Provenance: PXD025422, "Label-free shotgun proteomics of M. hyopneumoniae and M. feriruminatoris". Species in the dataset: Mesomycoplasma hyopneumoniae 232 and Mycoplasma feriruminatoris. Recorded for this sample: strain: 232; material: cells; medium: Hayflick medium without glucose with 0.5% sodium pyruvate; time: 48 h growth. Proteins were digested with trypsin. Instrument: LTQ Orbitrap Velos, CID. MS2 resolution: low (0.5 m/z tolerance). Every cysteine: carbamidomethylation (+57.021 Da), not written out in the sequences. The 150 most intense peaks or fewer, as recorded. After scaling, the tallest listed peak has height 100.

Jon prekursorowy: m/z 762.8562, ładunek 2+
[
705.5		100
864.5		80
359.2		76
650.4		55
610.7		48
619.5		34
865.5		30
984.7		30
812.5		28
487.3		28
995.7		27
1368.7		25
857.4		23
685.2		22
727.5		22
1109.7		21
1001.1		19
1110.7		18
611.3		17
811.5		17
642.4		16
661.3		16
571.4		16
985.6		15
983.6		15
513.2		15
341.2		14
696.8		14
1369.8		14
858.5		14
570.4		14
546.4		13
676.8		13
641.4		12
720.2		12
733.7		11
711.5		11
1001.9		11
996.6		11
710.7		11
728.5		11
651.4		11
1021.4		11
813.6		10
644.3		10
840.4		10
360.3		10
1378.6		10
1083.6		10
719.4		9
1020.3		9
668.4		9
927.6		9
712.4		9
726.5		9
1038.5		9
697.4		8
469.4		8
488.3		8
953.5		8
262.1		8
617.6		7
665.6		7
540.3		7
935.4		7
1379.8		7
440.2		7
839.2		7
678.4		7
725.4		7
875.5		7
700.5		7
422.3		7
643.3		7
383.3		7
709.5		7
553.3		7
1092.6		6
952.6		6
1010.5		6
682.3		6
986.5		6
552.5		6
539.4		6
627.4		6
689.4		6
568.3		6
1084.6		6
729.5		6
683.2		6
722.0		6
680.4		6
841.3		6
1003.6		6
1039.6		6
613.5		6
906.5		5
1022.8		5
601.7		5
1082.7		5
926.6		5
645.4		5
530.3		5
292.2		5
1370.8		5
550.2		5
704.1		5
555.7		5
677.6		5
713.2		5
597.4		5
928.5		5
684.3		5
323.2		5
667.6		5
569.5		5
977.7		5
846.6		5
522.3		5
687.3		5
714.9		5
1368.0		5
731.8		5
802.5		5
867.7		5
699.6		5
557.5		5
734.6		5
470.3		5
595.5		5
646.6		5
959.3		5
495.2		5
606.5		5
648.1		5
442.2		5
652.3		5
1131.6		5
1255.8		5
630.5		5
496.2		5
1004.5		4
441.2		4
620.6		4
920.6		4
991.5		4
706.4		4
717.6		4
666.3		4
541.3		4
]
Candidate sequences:
* DGDQNMTIYKPDK (confidence 99%)
Formula: C64H101N17O24S
Mass error: +3.4 ppm
Cleavages seen: 11 of 12
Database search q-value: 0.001
Source protein: 46 kDa surface antigen (p46, P0C0J7)
Species: Mesomycoplasma hyopneumoniae
Neutral mass: 1523.698 Da
Order taken from the database: T7-I8
Peaks accounted for: 262.1 -> y2+, 359.2 -> y3+, 487.3 -> y4+, 650.4 -> y5+, 864.5 -> y7+, 995.7 -> y8+, 1109.7 -> y9+, 619.5 -> y10++, 676.8 -> y11++, 705.5 -> y12++, 530.3 -> b5+, 661.3 -> b6+, 875.5 -> b8+, 1038.5 -> b9+, 1378.6 -> b12+, 341.2 -> y3-H2O+, 469.4 -> y4-H2O+, 846.6 -> y7-H2O+, 1092.6 -> y9-NH3+, 513.2 -> b5-NH3+, 644.3 -> b6-NH3+, 857.4 -> b8-H2O+, 1020.3 -> b9-H2O+, 1021.4 -> b9-NH3+, 360.3 -> y3+ isotope, 488.3 -> y4+ isotope, 645.4 -> b6-NH3+ isotope, 651.4 -> y5+ isotope, 858.5 -> b8-H2O+ isotope, 865.5 -> y7+ isotope, 996.6 -> y8+ isotope, 1039.6 -> b9+ isotope, 1110.7 -> y9+ isotope, 1379.8 -> b12+ isotope